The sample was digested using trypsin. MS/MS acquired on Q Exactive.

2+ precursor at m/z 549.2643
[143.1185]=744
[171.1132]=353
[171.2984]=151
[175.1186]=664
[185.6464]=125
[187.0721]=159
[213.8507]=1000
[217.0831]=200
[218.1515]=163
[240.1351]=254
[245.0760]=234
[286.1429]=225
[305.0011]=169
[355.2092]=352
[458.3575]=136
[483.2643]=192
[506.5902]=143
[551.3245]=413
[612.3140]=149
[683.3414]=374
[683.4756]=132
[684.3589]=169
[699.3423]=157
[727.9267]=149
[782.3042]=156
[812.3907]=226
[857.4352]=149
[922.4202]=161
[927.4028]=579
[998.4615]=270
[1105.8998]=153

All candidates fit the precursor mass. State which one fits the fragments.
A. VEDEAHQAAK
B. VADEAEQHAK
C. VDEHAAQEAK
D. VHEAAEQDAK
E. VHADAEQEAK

VADEAEQHAK, choice B.

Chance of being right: 0.99
Peak identities: a2 at 143.1185, b2 at 171.1132, AD internal at 187.0721, DE-CO internal at 217.0831, y2 at 218.1515, DE internal at 245.0760, b3 at 286.1429, y3 at 355.2092, y4 at 483.2643, y5 at 612.3140, y6 at 683.3414, y7 at 812.3907, y8 at 927.4028, y9 at 998.4615